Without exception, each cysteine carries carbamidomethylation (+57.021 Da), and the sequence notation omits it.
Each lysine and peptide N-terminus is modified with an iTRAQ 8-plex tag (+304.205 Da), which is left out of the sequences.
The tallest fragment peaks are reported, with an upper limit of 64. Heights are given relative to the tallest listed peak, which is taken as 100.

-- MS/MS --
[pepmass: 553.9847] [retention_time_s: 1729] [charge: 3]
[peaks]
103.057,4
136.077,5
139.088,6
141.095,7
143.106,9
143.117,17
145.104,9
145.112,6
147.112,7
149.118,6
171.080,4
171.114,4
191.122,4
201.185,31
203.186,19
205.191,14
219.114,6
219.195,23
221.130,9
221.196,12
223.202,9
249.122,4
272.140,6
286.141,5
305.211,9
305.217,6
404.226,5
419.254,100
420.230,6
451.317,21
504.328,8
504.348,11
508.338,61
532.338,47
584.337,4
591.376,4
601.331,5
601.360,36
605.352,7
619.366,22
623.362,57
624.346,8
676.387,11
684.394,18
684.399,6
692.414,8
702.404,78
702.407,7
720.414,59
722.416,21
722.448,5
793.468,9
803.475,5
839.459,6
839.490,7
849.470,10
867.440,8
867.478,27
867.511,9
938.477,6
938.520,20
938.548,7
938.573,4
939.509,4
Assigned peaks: {"249.122": "int(TF)", "305.211": "tag ion", "419.254": "b(1)", "451.317": "y(1)", "504.348": "a(2)", "508.338": "y(2)", "532.338": "b(2)", "591.376": "a(3)", "601.360": "b(3)-18", "605.352": "y(3)-18", "619.366": "b(3)", "623.362": "y(3)", "702.407": "b(4)-18", "720.414": "b(4)", "793.468": "y(5)", "839.490": "a(5)", "849.470": "b(5)-18", "867.478": "b(5)", "938.520": "b(6)"}
Rank 1: NLSTFAVDGK (99%)
Mods: only the fixed ones; Calculated mass: 1658.9453 Da; Precursor neutral mass: 1658.932 Da

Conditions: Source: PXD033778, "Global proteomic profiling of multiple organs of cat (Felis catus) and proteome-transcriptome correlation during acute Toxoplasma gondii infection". Material from Felis catus was analysed. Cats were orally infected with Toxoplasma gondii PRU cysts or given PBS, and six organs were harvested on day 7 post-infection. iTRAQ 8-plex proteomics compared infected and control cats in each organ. Recorded for this sample: time: 7 days post-infection. Cleavage enzyme: trypsin. The data come from TripleTOF 5600.